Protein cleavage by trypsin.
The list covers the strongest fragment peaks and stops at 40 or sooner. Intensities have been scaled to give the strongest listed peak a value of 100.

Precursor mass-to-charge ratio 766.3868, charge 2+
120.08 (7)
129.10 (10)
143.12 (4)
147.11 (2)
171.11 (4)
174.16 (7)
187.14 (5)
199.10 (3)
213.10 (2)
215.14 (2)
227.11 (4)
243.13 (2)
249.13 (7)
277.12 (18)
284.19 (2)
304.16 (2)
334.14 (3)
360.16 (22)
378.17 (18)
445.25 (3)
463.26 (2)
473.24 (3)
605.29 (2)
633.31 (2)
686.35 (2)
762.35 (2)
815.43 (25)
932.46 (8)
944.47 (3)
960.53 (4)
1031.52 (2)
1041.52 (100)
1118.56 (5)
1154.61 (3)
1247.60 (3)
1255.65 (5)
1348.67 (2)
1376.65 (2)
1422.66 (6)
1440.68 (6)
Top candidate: FETIPEPLTAEER, 99%
Formula: C68H106N16O24 | Explained intensity: 69% | Cleavages seen: 7 of 12 | Measured neutral mass: 1530.759 Da | Stretches of unproven order: F1-E2, P7-L8, T9-E11, E12-R13
Ions assigned:
120.08 (7) imm F
129.10 (10) n/a
143.12 (4) n/a
147.11 (2) n/a
171.11 (4) n/a
174.16 (7) n/a
187.14 (5) n/a
199.10 (3) n/a
213.10 (2) n/a
215.14 (2) internal TI
227.11 (4) n/a
243.13 (2) n/a
249.13 (7) a2
277.12 (18) b2
284.19 (2) n/a
304.16 (2) y2
334.14 (3) n/a
360.16 (22) b3-H2O
378.17 (18) b3
445.25 (3) n/a
463.26 (2) n/a
473.24 (3) b4-H2O
605.29 (2) y5
633.31 (2) n/a
686.35 (2) n/a
762.35 (2) n/a
815.43 (25) y7
932.46 (8) n/a
944.47 (3) y8
960.53 (4) n/a
1031.52 (2) n/a
1041.52 (100) y9
1118.56 (5) n/a
1154.61 (3) y10
1247.60 (3) n/a
1255.65 (5) y11
1348.67 (2) n/a
1376.65 (2) n/a
1422.66 (6) n/a
1440.68 (6) n/a
Likely co-fragmented peptide: AVLESVGIEVEEEK (2+), giving b2 171.11, y5 633.31, y6 762.35, y8 932.46, y9 1031.52, y10 1118.56, y11 1247.60